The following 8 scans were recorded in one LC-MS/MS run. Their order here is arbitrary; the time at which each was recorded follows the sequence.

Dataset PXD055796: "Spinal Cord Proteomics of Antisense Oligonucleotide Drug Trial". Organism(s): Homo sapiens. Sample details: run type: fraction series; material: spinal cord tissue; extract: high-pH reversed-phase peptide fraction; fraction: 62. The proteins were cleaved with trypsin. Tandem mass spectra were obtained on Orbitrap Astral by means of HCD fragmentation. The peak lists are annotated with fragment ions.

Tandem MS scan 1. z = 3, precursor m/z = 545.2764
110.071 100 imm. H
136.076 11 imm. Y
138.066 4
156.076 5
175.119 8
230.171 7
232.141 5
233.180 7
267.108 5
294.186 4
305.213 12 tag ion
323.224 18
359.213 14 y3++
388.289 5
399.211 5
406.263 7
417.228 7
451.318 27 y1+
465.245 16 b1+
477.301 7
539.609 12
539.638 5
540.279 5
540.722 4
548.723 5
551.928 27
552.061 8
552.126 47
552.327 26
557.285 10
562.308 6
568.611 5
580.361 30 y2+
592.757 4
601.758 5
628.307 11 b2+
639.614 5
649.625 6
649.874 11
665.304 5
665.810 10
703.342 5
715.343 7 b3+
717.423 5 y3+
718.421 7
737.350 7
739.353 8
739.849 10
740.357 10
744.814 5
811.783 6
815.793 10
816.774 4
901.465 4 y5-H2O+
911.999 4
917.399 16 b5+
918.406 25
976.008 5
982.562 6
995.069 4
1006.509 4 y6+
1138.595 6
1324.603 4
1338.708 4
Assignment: (tmtpro)-C(cam)YSSDHEK(tmtpro)
Chance of being right: 99%
Not ruled out: none found
RT (min): 1.5

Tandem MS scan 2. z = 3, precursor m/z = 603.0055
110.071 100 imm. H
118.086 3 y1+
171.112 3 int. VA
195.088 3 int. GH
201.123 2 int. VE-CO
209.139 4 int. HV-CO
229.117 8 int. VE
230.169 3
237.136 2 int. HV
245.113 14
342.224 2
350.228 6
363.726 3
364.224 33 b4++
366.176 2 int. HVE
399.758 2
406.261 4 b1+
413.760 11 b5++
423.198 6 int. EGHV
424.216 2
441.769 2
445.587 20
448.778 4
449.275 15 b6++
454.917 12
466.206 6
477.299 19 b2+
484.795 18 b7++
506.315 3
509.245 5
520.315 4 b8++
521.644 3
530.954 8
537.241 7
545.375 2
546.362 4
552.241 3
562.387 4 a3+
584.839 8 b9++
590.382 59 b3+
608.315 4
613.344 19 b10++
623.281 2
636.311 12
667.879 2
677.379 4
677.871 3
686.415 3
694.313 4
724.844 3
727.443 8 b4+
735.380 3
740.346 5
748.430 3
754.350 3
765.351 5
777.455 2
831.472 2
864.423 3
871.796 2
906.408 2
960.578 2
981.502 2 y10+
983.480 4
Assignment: (tmtpro)-TALHVAAAEGHVEVV
Chance of being right: 99%
Not ruled out: none found
RT (min): 5.4

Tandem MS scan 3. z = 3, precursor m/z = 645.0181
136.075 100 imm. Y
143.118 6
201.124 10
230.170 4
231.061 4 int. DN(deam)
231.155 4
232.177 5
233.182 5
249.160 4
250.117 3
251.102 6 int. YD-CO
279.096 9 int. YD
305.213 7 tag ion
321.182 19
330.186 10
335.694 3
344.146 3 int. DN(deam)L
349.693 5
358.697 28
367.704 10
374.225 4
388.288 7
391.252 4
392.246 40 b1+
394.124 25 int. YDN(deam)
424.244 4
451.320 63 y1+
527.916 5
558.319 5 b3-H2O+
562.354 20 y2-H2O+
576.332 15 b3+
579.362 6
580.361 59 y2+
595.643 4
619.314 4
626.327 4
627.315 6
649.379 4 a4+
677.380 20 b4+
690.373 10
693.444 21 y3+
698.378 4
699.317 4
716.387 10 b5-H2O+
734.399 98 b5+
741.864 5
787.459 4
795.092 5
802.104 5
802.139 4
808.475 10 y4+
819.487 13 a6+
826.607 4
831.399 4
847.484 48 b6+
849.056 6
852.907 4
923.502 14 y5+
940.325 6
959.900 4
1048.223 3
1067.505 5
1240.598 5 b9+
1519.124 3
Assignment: (tmtpro)-SPSTGLYDN(deam)LEK(tmtpro)
Chance of being right: 99%
Not ruled out: none found
RT (min): 7.0

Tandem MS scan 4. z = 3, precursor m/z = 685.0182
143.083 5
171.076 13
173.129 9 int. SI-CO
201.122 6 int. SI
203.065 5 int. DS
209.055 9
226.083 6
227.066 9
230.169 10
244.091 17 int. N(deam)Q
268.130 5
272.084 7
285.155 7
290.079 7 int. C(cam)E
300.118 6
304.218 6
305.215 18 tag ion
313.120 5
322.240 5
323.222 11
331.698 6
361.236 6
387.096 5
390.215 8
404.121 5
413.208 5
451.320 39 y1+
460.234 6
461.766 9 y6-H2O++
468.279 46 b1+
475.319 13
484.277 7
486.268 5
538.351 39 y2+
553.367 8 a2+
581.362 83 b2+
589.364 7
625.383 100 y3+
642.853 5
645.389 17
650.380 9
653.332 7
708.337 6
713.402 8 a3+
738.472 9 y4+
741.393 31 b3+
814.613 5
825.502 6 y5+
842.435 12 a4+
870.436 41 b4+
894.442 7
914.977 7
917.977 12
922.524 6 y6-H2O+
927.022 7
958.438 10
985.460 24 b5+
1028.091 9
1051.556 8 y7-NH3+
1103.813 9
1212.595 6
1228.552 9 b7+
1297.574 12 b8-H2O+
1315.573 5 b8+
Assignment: (tmtpro)-YIC(cam)EN(deam)QDSISSK(tmtpro)
Chance of being right: 99%
Not ruled out: none found
RT (min): 5.0

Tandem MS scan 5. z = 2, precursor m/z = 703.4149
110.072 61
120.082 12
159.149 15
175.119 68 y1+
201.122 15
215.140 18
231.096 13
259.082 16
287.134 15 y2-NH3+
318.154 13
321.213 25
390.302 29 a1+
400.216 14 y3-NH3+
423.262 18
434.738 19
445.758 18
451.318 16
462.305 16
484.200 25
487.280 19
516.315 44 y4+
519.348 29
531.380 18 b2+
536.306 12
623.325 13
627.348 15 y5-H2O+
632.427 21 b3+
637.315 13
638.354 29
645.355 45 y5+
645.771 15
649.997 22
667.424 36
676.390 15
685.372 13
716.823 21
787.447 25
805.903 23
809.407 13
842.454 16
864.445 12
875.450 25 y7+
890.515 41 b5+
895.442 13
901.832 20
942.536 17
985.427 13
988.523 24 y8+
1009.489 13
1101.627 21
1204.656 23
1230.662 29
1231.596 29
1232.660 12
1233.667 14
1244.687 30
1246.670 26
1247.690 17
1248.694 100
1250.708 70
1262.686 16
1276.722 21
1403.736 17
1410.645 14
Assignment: (tmtpro)-LLTEEVLER
Chance of being right: 99%
Not ruled out: none found
RT (min): 8.6

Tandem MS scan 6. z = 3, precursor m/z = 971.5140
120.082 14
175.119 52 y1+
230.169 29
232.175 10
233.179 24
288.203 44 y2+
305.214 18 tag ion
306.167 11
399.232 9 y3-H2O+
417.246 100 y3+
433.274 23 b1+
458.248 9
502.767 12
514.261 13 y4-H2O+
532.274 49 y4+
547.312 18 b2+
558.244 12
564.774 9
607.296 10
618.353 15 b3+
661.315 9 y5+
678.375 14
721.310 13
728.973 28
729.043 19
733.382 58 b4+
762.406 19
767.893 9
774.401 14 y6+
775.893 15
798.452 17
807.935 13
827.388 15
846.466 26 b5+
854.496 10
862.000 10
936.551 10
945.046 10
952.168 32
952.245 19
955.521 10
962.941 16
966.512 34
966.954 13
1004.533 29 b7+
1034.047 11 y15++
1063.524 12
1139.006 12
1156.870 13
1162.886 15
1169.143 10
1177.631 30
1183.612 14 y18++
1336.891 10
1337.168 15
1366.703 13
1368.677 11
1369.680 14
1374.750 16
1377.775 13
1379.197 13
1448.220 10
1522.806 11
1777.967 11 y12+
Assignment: (tmtpro)-QNADISAMQDTINK(tmtpro)LEN(deam)ELR
Chance of being right: 99%
Not ruled out: none found
RT (min): 10.7

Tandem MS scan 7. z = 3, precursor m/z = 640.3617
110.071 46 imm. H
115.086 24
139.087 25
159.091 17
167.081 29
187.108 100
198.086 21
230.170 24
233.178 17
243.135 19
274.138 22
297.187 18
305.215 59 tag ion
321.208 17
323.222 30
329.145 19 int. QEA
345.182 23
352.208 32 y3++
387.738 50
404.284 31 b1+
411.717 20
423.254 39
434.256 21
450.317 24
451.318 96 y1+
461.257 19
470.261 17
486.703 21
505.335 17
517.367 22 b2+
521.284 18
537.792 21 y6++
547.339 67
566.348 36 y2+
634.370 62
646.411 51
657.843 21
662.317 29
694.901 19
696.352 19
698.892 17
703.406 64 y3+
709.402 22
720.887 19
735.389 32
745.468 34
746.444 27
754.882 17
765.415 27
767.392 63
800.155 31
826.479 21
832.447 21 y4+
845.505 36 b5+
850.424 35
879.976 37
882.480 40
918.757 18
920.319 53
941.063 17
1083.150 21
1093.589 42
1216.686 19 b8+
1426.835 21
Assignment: (tmtpro)-VIQEALEEHDK(tmtpro)
Chance of being right: 95%
Not ruled out: none found
RT (min): 6.1

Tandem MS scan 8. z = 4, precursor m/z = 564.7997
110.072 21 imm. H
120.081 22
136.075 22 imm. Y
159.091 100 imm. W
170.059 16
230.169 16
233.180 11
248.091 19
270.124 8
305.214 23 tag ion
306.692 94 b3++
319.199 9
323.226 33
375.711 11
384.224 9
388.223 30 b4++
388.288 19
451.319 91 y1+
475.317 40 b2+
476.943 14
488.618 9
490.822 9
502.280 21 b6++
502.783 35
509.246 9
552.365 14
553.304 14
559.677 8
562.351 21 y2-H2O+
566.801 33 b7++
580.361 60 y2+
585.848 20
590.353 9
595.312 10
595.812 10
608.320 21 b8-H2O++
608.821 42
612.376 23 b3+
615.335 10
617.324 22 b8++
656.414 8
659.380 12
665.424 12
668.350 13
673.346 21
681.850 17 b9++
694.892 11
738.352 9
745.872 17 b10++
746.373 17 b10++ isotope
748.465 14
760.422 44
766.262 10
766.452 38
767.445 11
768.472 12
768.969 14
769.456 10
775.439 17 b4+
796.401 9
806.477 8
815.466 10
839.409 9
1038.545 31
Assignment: (tmtpro)-AVHYLDETEQWEK(tmtpro)
Chance of being right: 99%
Not ruled out: none found
RT (min): 6.8